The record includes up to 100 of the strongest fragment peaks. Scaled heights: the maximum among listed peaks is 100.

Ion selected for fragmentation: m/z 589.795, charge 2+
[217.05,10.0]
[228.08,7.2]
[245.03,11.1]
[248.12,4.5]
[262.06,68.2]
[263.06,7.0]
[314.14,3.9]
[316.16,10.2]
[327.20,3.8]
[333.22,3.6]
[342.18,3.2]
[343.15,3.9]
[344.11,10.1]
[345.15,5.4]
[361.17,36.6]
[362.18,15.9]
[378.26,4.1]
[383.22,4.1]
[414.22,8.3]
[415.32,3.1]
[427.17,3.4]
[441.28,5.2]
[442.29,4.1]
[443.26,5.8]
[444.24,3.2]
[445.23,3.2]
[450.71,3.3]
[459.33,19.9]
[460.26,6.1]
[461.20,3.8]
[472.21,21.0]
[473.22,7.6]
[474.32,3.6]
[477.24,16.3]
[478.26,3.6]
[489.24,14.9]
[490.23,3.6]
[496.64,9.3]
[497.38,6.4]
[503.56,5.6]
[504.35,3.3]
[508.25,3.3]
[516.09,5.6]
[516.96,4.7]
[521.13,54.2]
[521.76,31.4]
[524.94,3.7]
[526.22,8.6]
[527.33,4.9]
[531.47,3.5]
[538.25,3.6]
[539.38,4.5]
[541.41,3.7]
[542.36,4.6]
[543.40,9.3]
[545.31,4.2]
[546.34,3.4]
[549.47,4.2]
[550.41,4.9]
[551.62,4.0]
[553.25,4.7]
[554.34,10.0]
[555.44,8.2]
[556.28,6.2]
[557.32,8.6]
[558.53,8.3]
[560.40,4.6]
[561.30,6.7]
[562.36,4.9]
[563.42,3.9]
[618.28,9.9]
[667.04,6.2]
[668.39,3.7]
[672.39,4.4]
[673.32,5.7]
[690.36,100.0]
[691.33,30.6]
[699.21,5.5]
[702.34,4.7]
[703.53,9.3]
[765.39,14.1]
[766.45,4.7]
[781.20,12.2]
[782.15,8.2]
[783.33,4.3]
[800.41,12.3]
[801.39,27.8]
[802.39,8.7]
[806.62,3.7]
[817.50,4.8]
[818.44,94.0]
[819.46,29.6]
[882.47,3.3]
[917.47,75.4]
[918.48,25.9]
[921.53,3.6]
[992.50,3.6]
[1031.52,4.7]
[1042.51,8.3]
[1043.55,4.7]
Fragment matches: 248.12 y2 +TK, 362.18 y3 +N, 477.24 y4 +D, 690.36 y6 +VN, 818.44 y7 +Q, 917.47 y8 +V, 459.33 y8++, 1031.52 y9 +N, 262.06 b2 +FN, 361.17 b3 +V, 489.24 b4 +Q, 702.34 b6 +VN, 817.50 b7 +D, 672.39 y6-H2O, 673.32 y6-NH3, 801.39 y7-NH3, 245.03 b2-NH3, 343.15 b3-H2O, 472.21 b4-NH3, 333.22 a3, 344.11 b3-NH3 or y3-H2O, 800.41 b7-NH3 or y7-H2O, 473.22 b4-NH3 isotope, 478.26 y4 isotope, 490.23 b4 isotope, 691.33 y6 isotope, 802.39 y7-NH3 isotope, 819.46 y7 isotope, 918.48 y8 isotope
Best match: FNVQVNDNTK
ID confidence: confident
Molecular formula: C50H79N15O18
Monoisotopic mass: 1177.5728 Da
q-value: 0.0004
Protein: P110 membrane protein (p110, Q600G1)
Taxon: Mesomycoplasma hyopneumoniae
Neutral mass: 1177.575 Da
Termini: one end was not made by the enzyme
Order taken from the database: V5-N6, T9-K10

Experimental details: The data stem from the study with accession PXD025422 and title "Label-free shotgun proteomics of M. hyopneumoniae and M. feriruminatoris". Species listed for the study: Mesomycoplasma hyopneumoniae 232 and Mycoplasma feriruminatoris. Sample conditions: strain: 232; material: cells; medium: Hayflick medium without glucose with 0.5% sodium pyruvate; time: 48 h growth. Digestion enzyme: trypsin. Spectra were recorded on LTQ Orbitrap Velos using CID fragmentation. Fragment tolerance: 0.5 m/z.